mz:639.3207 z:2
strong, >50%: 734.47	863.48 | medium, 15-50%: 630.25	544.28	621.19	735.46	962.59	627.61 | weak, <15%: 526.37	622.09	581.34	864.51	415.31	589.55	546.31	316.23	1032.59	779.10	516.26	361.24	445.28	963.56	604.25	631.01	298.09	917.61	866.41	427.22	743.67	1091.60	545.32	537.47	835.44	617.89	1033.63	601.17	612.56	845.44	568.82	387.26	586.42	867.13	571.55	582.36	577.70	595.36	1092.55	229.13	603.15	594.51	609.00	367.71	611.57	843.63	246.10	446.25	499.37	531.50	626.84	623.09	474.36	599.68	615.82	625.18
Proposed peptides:
- VSEVEPYIDAR: 99%
PTMs: none
Matched intensity: 61%
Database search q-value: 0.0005
Residues whose order the peaks leave open: V1-S2, P6-Y7, A10-R11
Ions assigned: 361.24 = y3+ | 474.36 = y4+ | 734.47 = y6+ | 863.48 = y7+ | 962.59 = y8+ | 1091.60 = y9+ | 546.31 = y9++ | 316.23 = b3+ | 415.31 = b4+ | 544.28 = b5+ | 917.61 = b8+ | 1032.59 = b9+ | 845.44 = y7-H2O+ | 526.37 = b5-H2O+ | 387.26 = a4+ | 630.25 = parent-H2O++ | 545.32 = b5+ 13C | 735.46 = y6+ 13C | 864.51 = y7+ 13C | 963.56 = y8+ 13C | 1033.63 = b9+ 13C | 1092.55 = y9+ 13C

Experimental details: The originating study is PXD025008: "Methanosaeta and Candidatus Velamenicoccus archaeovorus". The sample: run type: fraction series; organism: Methanosaeta and Candidatus Velamenicoccus archaeovorus (enrichment culture); material: cells; medium: methanogenic medium with limonene as carbon source; fraction: gel slice 02. The peptides result from digestion with trypsin. Fragmentation by CID; spectra measured on LTQ Orbitrap Velos. Low-resolution MS/MS; allow 0.5 m/z on fragment masses.